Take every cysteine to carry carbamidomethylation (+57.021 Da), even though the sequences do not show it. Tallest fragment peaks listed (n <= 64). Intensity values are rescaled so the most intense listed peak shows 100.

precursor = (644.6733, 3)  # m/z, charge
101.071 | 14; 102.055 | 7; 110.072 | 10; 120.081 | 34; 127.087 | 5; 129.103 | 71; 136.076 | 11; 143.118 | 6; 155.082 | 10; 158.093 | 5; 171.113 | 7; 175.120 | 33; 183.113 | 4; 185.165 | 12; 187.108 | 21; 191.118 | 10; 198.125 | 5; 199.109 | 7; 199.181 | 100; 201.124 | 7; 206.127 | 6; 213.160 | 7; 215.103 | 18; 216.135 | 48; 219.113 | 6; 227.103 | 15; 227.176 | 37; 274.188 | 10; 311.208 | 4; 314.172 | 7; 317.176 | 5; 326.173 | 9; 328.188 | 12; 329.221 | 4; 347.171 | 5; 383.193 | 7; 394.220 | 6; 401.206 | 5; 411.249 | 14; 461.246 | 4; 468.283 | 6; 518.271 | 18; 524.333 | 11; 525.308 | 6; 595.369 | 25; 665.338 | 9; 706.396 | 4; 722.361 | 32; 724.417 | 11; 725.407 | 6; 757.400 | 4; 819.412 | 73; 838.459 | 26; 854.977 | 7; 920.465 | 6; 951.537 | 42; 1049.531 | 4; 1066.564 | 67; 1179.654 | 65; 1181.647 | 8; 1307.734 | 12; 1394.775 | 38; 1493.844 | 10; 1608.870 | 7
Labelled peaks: 175.12 y1, 461.25 y4, 518.27 y5, 665.34 y6, 722.36 y7, 819.41 y8, 920.47 y9, 219.11 b2, 347.17 b3, 158.09 y1-NH3, 401.21 y8-H2O++, 191.12 a2, 326.17 int. PEV, 383.19 int. PEVG, 101.07 immonium Q, 102.06 immonium E, 120.08 immonium F
Peptide candidates:
  FAQPEVGLGITPGFGGTQR: confident, 99%
Calculated mass: 1930.9901 Da | Precursor error: +4.1 ppm | Share of listed intensity explained: 25% | Backbone bonds with an ion: 9 of 18 | Protein match: 3-hydroxybutyryl-CoA dehydratase (crt, A0A0B7GTK2) | Protein positions: 128-146 | Order not fixed by the main ion series: F1-A2, P4-I10, G16-Q18
Looks chimeric with: IIVDVSKLDLNEALHVR (3+, m/z 645.38): 227.18 b2, 274.19 y2, 411.25 y3, 524.33 y4, 595.37 y5, 724.42 y6, 838.46 y7, 951.54 y8, 1066.56 y9, 1179.65 y10, 1394.78 y12, 1493.84 y13, 1608.87 y14

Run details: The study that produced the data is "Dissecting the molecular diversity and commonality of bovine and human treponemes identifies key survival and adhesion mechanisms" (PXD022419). Proteins were cut into peptides with trypsin. The experiment used Q Exactive as its mass spectrometer.